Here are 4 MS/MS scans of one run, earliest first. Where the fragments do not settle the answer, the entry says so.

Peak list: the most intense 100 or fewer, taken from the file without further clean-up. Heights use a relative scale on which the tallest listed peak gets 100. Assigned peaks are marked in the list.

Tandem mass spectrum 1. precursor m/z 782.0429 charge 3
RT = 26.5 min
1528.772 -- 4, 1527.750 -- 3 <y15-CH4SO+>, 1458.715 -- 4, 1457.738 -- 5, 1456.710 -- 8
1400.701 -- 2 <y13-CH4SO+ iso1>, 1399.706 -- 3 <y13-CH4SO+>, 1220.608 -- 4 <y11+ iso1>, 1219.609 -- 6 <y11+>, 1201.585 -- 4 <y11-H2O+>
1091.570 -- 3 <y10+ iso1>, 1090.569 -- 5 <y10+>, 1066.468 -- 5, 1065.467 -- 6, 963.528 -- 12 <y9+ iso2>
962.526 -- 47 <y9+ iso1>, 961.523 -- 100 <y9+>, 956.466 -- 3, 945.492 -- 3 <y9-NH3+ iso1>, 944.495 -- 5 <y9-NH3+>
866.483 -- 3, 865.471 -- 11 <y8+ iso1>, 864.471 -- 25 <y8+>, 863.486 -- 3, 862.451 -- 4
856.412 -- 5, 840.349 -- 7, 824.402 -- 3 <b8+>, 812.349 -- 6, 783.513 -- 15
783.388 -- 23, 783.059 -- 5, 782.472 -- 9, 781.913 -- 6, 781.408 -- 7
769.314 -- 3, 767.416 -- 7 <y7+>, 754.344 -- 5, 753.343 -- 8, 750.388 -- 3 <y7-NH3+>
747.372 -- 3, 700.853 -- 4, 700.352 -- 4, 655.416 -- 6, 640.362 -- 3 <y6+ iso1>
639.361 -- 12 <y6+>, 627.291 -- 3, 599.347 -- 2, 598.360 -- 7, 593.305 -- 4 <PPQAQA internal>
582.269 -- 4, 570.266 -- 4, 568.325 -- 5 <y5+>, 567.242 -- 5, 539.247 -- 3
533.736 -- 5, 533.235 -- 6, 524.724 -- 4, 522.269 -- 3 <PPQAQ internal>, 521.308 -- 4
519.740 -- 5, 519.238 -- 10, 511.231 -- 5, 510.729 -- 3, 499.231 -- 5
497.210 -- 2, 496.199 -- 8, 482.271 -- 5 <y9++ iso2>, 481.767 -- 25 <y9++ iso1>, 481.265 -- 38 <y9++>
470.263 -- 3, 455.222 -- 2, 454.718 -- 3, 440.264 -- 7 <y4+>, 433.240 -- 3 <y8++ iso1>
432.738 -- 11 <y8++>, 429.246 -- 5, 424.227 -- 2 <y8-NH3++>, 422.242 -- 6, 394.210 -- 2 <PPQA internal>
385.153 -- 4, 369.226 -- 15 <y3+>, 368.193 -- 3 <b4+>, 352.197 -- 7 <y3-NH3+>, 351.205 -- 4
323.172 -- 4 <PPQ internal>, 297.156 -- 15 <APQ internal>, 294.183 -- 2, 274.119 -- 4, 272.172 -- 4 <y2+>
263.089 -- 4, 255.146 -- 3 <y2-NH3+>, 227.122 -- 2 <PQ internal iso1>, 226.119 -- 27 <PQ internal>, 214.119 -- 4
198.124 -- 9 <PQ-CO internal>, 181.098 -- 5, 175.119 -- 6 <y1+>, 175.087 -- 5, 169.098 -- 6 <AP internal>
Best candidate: [Carbamidomethyl]-AAAPQAWAGPM[Oxidation]EEPPQAQAPPR
Confidence in the match: 0.55
Could also be: none of these 0.45

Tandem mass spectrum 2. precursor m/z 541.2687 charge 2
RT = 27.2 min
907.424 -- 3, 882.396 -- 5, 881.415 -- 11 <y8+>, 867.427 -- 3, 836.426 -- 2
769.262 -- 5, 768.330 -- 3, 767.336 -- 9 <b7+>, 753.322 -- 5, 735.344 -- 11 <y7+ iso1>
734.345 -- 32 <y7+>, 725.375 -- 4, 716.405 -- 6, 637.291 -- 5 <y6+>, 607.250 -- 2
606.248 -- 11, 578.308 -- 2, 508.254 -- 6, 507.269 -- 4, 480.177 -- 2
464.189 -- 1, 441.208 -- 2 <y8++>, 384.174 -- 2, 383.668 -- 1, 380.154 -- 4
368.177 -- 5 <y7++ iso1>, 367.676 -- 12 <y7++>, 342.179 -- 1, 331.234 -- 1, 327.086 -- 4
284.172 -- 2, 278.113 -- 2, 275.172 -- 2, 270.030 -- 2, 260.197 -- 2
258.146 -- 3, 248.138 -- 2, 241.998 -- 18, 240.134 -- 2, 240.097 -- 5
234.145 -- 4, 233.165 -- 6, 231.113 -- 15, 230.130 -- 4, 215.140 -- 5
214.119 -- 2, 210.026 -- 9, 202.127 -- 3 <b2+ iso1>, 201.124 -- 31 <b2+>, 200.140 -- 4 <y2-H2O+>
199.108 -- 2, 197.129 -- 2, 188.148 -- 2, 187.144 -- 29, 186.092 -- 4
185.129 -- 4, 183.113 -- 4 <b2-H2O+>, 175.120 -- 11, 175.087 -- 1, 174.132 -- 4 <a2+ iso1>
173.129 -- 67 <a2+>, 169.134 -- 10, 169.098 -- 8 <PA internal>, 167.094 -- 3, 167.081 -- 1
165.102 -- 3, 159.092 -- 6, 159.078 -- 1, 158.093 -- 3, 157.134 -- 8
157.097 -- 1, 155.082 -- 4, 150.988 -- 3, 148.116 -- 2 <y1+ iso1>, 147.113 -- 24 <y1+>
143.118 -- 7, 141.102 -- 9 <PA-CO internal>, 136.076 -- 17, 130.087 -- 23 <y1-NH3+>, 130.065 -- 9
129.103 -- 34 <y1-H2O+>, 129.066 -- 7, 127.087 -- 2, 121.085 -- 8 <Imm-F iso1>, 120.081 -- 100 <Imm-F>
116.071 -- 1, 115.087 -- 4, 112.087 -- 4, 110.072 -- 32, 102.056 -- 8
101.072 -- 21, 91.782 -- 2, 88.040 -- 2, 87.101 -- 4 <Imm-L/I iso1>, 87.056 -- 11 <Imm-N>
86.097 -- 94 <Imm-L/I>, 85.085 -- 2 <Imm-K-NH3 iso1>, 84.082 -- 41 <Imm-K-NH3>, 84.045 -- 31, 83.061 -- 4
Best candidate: SLFPEGNPAK plus a sodium ion in place of a proton (+21.982 Da), site not determined
Confidence in the match: 0.90
Could also be: none found

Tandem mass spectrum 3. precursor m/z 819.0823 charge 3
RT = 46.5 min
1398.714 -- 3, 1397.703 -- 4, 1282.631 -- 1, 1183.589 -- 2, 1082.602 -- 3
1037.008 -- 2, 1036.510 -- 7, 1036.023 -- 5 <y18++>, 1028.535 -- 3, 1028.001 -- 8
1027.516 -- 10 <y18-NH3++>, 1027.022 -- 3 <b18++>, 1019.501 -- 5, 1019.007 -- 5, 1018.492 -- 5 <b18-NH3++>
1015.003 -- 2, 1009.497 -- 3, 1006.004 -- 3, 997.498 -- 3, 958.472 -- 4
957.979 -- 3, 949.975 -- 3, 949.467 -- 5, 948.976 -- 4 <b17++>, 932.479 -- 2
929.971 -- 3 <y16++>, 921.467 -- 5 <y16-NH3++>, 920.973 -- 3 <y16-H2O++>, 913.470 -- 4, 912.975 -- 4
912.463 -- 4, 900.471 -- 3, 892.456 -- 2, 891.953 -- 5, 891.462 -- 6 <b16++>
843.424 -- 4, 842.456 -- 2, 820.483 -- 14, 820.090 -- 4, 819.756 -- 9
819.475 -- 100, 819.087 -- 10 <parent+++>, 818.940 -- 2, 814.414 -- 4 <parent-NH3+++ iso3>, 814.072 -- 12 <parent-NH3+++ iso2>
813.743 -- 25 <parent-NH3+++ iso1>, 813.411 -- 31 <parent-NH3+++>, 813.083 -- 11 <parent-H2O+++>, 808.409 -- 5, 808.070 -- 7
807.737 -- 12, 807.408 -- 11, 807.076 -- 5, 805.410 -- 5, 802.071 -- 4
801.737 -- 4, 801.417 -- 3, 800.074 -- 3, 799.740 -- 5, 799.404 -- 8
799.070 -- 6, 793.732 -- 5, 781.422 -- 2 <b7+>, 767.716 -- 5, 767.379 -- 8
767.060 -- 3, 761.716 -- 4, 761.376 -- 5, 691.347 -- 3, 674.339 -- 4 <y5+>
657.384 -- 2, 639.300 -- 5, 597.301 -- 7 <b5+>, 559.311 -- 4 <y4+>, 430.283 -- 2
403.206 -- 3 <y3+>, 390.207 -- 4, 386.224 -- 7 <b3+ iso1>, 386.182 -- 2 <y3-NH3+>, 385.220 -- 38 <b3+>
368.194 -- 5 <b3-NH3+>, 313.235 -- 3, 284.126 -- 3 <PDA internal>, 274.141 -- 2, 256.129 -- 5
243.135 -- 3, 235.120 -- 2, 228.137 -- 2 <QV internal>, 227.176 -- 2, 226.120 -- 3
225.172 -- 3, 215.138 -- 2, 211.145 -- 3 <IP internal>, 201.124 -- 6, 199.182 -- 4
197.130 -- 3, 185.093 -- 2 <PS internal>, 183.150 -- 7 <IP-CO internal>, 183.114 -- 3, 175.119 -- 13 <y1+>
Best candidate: RLDPDAIPSPIQVIEDDRNNR, carrying a sodium ion in place of a proton (+21.982 Da) at an undetermined site
Confidence in the match: 0.40
Could also be: none of these 0.60

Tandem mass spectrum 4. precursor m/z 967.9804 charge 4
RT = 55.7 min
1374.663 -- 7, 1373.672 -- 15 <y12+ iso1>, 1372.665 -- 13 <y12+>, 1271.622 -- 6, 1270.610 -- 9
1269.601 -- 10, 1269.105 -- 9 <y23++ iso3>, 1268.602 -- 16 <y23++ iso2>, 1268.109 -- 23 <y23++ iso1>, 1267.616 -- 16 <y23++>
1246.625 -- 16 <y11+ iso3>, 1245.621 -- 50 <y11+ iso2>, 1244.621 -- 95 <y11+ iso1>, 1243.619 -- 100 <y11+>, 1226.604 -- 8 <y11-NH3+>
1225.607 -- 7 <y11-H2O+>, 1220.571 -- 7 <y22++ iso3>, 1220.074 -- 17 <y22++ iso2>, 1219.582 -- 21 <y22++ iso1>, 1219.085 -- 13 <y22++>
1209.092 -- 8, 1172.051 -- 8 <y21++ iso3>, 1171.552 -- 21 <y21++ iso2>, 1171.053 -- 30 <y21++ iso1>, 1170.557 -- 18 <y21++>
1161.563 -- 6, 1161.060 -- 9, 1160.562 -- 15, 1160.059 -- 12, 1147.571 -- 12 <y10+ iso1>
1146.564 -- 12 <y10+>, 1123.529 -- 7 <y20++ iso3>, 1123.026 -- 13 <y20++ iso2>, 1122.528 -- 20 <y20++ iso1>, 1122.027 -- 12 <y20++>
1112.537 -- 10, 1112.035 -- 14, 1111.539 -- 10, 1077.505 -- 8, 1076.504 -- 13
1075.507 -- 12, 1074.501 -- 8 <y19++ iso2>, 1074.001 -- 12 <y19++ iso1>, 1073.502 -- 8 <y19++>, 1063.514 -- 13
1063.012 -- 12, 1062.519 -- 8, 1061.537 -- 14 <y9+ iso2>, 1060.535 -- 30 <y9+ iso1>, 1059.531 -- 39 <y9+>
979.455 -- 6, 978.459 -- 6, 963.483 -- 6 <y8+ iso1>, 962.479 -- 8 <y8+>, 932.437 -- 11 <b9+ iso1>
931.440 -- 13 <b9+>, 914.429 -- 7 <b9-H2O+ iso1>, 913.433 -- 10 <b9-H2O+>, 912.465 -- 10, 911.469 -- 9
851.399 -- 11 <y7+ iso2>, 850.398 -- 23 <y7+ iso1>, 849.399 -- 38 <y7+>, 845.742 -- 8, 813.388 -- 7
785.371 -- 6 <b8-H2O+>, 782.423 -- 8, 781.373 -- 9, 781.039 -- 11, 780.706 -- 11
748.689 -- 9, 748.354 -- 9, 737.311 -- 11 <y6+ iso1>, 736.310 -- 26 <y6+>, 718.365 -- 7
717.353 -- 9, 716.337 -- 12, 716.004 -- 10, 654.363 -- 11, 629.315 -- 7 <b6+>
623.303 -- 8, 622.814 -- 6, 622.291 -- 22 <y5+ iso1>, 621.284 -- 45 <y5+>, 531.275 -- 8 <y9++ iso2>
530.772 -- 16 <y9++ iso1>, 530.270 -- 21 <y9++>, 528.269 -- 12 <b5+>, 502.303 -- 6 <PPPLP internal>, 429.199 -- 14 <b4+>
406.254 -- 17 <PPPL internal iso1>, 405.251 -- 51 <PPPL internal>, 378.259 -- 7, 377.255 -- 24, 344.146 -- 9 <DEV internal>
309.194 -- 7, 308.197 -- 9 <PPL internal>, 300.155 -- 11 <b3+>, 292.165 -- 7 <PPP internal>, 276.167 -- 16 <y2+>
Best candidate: ALDEVTSSQPPPLPPPPPPAQETQEPSPILDSEETR + a sodium ion in place of a proton (+21.982 Da) (site open)
Confidence in the match: 0.90
Could also be: none found

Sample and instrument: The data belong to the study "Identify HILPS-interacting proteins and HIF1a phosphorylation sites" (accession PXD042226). The sample derives from Homo sapiens. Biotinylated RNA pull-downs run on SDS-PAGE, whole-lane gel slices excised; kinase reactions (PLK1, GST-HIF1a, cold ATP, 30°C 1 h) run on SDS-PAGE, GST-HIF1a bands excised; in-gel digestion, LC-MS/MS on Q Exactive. Sample conditions: material: in vitro kinase reaction (recombinant GST-HIF1a); treatment: kinase: PLK1 T210D (active). Proteins were proteolysed with trypsin. The instrument in this experiment was Q Exactive; ions were fragmented by HCD.